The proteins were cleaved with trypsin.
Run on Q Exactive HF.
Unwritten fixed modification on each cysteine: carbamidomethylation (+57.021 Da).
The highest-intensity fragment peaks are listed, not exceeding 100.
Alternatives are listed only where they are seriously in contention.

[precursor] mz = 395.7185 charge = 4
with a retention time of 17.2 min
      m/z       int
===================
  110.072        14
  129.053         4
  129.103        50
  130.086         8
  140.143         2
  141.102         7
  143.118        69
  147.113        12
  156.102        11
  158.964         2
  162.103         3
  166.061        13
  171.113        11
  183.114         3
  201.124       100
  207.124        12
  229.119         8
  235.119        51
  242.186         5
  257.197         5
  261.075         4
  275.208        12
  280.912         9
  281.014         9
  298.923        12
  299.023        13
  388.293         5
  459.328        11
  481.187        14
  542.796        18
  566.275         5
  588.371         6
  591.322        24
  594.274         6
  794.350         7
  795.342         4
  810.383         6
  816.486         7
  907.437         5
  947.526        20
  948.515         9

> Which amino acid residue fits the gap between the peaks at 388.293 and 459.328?
The match is alanine (A): gap 71.035, residue mass 71.037.

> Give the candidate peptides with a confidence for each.
AVDIPHMDIEALKK (firm)

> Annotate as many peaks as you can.
110.072 = imm H, 129.103 = y1-H2O, 130.086 = y1-NH3, 143.118 = a2, 147.113 = y1, 171.113 = b2, 257.197 = y2-H2O, 275.208 = y2, 388.293 = y3, 459.328 = y4, 481.187 = int. PHMD, 542.796 = y9(2+), 588.371 = y5, 591.322 = y10(2+), 594.274 = int. PHMDI, 816.486 = y7, 947.526 = y8

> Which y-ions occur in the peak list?
y1, y2, y3, y4, y5, y7, y8, y9 and y10.

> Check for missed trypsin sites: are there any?
Number missed: 1, directly after K13.

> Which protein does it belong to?
Large ribosomal subunit protein uL1 (RPL10A, P62906), residues 79 to 92.

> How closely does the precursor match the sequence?
Calculated m/z 395.7183 implies an error of +0.6 ppm.